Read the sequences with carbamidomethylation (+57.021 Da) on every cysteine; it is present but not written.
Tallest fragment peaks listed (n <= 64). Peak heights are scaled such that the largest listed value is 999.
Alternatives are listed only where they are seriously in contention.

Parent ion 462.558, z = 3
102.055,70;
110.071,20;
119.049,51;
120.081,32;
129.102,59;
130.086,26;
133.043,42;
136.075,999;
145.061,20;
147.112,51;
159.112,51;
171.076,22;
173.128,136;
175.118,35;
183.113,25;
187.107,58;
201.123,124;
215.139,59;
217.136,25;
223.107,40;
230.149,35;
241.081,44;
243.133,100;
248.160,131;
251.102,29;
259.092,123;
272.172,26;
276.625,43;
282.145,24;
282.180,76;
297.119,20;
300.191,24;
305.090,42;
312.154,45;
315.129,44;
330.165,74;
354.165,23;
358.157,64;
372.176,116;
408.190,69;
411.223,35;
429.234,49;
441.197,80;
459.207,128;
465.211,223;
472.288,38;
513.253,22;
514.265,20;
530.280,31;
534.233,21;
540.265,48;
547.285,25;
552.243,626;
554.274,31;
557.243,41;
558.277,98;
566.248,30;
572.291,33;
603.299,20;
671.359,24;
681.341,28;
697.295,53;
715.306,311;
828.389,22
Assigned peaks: [(102.06, "imm(E)"), (129.10, "y1-H2O"), (130.09, "y1-NH3"), (133.04, "imm(C(cam))"), (136.08, "imm(Y)"), (145.06, "internal SG"), (147.11, "y1"), (159.11, "a2"), (173.13, "internal SL-CO"), (183.11, "internal SL-H2O"), (187.11, "b2"), (201.12, "internal SL"), (215.14, "internal LE-CO"), (223.11, "internal YS-CO"), (230.15, "y2-H2O"), (241.08, "internal EE-H2O"), (243.13, "internal LE"), (248.16, "y2"), (251.10, "internal YS"), (259.09, "internal EE"), (276.63, "y5²⁺"), (282.18, "b3-H2O"), (300.19, "b3"), (305.09, "internal SGC"), (312.15, "internal SLE-H2O"), (330.17, "internal SLE"), (354.17, "internal LEE-H2O"), (358.16, "y6²⁺"), (372.18, "internal LEE"), (408.19, "y3"), (411.22, "b4-H2O"), (429.23, "b4"), (459.21, "internal SLEE"), (465.21, "y4"), (530.28, "a5"), (534.23, "y5-H2O"), (540.27, "b5-H2O"), (552.24, "y5"), (558.28, "b5"), (671.36, "b6"), (697.30, "y6-H2O"), (715.31, "y6"), (828.39, "y7")]
Candidate peptides:
* VSLEEIYSGCTK	almost certain, 99%
Modified residues: only the fixed ones
Bonds covered: 10 of 11
Stretches of unproven order: V1-S2

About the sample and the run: Sample origin: Homo sapiens. Sample conditions: material: colorectal tissue, microdissected cells (FFPE); clinical group: adenoma. Proteins were cut into peptides with trypsin. The experiment used HCD for fragmentation.